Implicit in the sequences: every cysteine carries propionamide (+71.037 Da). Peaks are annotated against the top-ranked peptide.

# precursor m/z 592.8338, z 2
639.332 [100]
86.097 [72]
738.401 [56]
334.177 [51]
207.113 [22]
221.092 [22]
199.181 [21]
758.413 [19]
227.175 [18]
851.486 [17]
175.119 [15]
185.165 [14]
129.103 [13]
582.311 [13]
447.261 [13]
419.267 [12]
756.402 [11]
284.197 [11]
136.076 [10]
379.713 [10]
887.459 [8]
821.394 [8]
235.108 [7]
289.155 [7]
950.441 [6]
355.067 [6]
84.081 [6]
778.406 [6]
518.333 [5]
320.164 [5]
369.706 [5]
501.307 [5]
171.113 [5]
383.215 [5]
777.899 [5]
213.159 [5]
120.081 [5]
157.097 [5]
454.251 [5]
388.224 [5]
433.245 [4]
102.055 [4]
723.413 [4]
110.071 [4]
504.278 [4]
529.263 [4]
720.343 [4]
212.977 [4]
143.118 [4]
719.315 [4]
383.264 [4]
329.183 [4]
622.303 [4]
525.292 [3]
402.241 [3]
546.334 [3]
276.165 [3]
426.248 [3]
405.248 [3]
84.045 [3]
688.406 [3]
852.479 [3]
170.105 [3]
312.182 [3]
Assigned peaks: 175.119 is y1+, 312.182 is y2+, 383.215 is y3+, 454.251 is y4+, 525.292 is y5+, 582.311 is y6+, 639.332 is y7+, 738.401 is y8+, 369.706 is y8++, 851.486 is y9+, 426.248 is y9++, 221.092 is b2+, 334.177 is b3+, 447.261 is b4+, 546.334 is b5+, 622.303 is y7-NH3+, 419.267 is a4+, 518.333 is a5+, 129.103 is int(VG-CO), 143.118 is int(GL-CO), 157.097 is int(VG), 171.113 is int(GL), 185.165 is int(LV-CO), 199.181 is int(LL-CO), 213.159 is int(LV), 227.175 is int(LL), 284.197 is int(GLL), 383.264 is int(GLLV), 86.097 is imm L/I, 110.071 is imm H, 136.076 is imm Y
Best match: YGLLVGGAAAHR 0.90
Formula: C53H85N17O14 | Calculated monoisotopic mass: 1183.6462 Da | Mass error: +5.8 ppm | Explained intensity: 73% | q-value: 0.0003 | Taxon: Bos taurus | Measured neutral mass: 1183.653 Da

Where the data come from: Taxon: Bos taurus. Sample conditions: strain: German Holstein; material: kidney cortex and medulla; medium: total mixed ration, 15% crude protein. Digestion enzyme: trypsin. Spectrometer: Q Exactive HF.